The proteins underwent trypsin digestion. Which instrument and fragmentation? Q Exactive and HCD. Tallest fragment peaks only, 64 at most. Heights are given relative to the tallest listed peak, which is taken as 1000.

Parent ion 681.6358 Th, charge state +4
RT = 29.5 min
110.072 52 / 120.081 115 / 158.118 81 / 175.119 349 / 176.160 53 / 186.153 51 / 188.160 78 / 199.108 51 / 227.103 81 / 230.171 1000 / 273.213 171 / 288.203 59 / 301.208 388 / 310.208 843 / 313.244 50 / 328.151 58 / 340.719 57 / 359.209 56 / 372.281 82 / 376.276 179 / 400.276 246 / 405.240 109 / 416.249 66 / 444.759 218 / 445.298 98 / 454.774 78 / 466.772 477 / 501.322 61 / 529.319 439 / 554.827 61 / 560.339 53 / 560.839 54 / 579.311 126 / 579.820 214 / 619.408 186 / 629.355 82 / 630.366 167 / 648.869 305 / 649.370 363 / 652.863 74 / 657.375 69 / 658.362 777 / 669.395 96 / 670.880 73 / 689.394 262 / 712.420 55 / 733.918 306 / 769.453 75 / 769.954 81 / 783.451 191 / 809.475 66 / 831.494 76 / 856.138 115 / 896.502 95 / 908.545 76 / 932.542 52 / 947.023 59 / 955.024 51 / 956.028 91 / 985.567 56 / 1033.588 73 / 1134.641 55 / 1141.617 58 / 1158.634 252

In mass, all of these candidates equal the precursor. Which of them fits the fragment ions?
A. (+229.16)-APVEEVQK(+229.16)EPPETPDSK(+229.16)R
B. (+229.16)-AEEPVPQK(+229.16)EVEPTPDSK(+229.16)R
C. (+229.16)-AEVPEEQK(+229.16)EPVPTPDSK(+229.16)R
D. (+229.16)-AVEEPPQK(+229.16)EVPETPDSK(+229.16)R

D, that is, (+229.16)-AVEEPPQK(+229.16)EVPETPDSK(+229.16)R.

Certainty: 99%
Marked peaks: intact tag 230.171, y3^2+ 310.208, b4 658.362, y6^2+ 466.772, b3 529.319, b1 301.208, y1 175.119, b9^2+ 733.918, y14^3+ 689.394, y8 1158.634, b2 400.276, y8^2+ 579.820, b10^2+ 783.451, y3 619.408, a1 273.213, a4 630.366, int SK(+229.16) 445.298, b8^2+ 669.395, b12^2+ 896.502, y9^2+ 629.355, a2 372.281, int EP 227.103, int PPQK(+229.16)EV 908.545, y5 831.494, y14^2+ 1033.588, int PDSK(+229.16) 657.375, int PPQK(+229.16)E 809.475, y5^2+ 416.249, a3 501.322, b13^2+ 947.023, int PET 328.151, y8-NH3 1141.617, y4-NH3^2+ 359.209, int PQK(+229.16)E 712.420, y6 932.542, int TP 199.108